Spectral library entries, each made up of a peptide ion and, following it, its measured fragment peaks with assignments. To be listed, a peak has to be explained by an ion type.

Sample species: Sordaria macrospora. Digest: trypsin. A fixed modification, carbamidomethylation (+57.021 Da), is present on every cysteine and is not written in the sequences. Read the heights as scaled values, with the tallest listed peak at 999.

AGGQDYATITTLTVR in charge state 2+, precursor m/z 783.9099
129.066	52	b2
136.076	21	imm(Y)
175.119	56	y1
186.087	161	b3
243.109	55	internal-GGQ
244.093	31	internal-QD
274.188	31	y2
279.098	34	internal-DY
297.121	21	b4-NH3
301.114	84	internal-GQD
314.145	86	b4
350.136	35	internal-DYA
358.135	78	internal-GGQD
375.234	79	y3
411.164	77	b5-H2O
412.148	39	b5-NH3
429.173	118	b5
488.320	54	y4
564.240	21	a6
589.365	112	y5
592.233	50	b6
663.272	21	b7
690.415	432	y6
803.500	337	y7
904.549	856	y8
957.562	65	y9-H2O
975.579	999	y9
1120.639	29	y10-H2O
1138.647	446	y10
1253.671	472	y11
Probability correct: 99%

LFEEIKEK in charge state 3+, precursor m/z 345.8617
84.045	44	imm(E-H2O)
84.081	148	imm(K-NH3)
86.097	999	imm(L/I)
102.055	40	imm(E)
120.081	761	imm(F)
129.102	271	y1-H2O
130.086	18	y1-NH3
147.113	54	y1
233.164	82	a2
242.185	40	internal-IK
249.123	316	internal-FE-CO
258.144	72	y2-H2O
259.092	17	internal-EE
261.160	15	b2
276.156	74	y2
277.117	129	internal-FE
371.230	15	internal-EIK
379.206	58	y6-H2O++
386.236	22	y3-H2O
404.248	105	y3
406.160	44	internal-FEE
461.746	53	y7++
517.335	109	y4
628.363	54	y5-H2O
646.377	195	y5
757.405	34	y6-H2O
775.417	120	y6
Probability correct: 99%

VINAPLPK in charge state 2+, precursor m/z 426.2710
70.066	145	imm(P)
72.081	627	imm(V)
84.081	159	imm(K-NH3)
86.097	999	imm(L/I)
129.102	196	y1-H2O
130.087	49	y1-NH3
147.113	106	y1
183.149	103	internal-PL-CO
185.165	989	a2
186.087	44	internal-NA
211.144	77	internal-PL
213.160	219	b2
226.155	82	y2-H2O
228.135	51	internal-IN
244.166	496	y2
283.141	138	internal-NAP
368.228	50	y7-NH3++
396.223	54	internal-INAP
454.303	274	y4
525.339	110	y5
622.358	66	y6-NH3
639.384	462	y6
752.470	62	y7
Probability correct: 99%

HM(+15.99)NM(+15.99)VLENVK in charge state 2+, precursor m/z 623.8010
86.096	170	imm(L/I)
102.055	50	imm(E)
110.072	705	imm(H)
129.102	418	y1-H2O
130.086	169	y1-NH3
147.112	304	y1
221.102	169	b2-CH4SO
246.182	104	y2
285.100	157	b2
360.223	92	y3
399.139	40	b3
489.264	91	y4
546.176	60	b4
581.245	74	b5-CH4SO
591.800	999	p-CH4SO++
602.347	59	y5
645.241	137	b5
701.416	105	y6
758.325	106	b6
887.363	181	b7
898.491	198	y8-CH4SO
962.488	236	y8
1001.408	91	b8
1045.522	190	y9-CH4SO
Probability correct: 99%

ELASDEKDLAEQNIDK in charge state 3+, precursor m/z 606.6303
129.102	377	y1-H2O
130.086	88	y1-NH3
141.065	81	internal-AS-H2O
147.112	226	y1
159.076	85	internal-AS
215.138	933	a2
225.123	179	b2-H2O
243.133	238	b2
262.140	401	y2
296.161	123	b3-H2O
375.222	115	y3
489.267	220	y4
587.309	102	y10++
599.313	88	y5-H2O
600.296	176	y5-NH3
617.324	332	y5
709.338	106	y12++
728.348	137	y6-H2O
744.335	285	y13-NH3++
746.363	750	y6
752.857	244	y13++
788.375	394	y14++
817.403	789	y7
870.382	999	b8-H2O
930.490	244	y8
983.468	251	b9-H2O
1045.514	456	y9
1173.595	106	y10
Probability correct: 99%

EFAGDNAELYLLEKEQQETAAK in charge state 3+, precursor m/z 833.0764
218.150	151	y2
244.092	184	internal-AGD
249.123	999	a2
259.108	219	b2-H2O
277.118	277	b2
330.144	304	b3-H2O
390.237	204	y4
687.279	189	b7-H2O
904.433	358	y8
1032.536	457	y9
1161.577	511	y10
1274.659	733	y11
1387.749	213	y12
1550.798	135	y13
1551.813	242	y13 isotope
1663.883	274	y14
1863.956	473	y16
1978.015	548	y17
2133.029	234	y19-NH3
Probability correct: 99%